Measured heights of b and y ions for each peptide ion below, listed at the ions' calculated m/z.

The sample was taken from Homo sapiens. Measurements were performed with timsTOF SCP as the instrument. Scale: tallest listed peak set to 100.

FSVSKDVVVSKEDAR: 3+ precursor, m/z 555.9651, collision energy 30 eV
[
246.156	89 (y2+)
361.183	42 (y3+)
452.248	100 (y8++)
490.226	33 (y4+)
664.330	25 (b6+)
666.859	43 (y12++)
705.353	48 (y6+)
716.394	73 (y13++)
746.388	34 (b14++)
804.421	54 (y7+)
862.467	62 (b8+)
]

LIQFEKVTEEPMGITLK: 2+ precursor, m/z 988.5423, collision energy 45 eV
[
355.234	55 (b3+)
361.245	35 (y3+)
531.350	50 (y5+)
759.440	100 (b6+)
759.443	47 (y7+)
858.508	24 (b7+)
959.556	42 (b8+)
1088.599	33 (b9+)
1217.645	51 (y11+)
]

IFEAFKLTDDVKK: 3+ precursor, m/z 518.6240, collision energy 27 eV
[
261.160	100 (b2+)
275.208	36 (y2+)
374.276	69 (y3+)
390.202	47 (b3+)
489.303	55 (y4+)
547.316	56 (y9++)
582.835	53 (y10++)
604.330	19 (y5+)
647.356	43 (y11++)
705.378	17 (y6+)
720.890	53 (y12++)
818.462	60 (y7+)
946.557	60 (y8+)
]

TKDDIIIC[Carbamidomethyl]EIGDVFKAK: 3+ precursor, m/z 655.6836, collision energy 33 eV
[
296.694	83 (y5++)
345.177	92 (b3+)
346.245	61 (y3+)
460.204	60 (b4+)
686.372	60 (b6+)
707.409	26 (y6+)
764.430	80 (y7+)
799.456	100 (b7+)
877.514	72 (y8+)
959.487	93 (b8+)
1006.557	41 (y9+)
]

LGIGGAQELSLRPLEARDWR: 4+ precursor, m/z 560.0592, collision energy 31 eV
[
284.197	62 (b3+)
352.185	100 (y5++)
361.198	89 (y2+)
476.225	43 (y3+)
598.343	22 (b12++)
632.326	18 (y4+)
699.884	75 (y11++)
703.363	46 (y5+)
703.412	43 (b14++)
756.426	73 (y12++)
820.947	74 (y13++)
949.006	63 (y16++)
977.516	23 (y17++)
]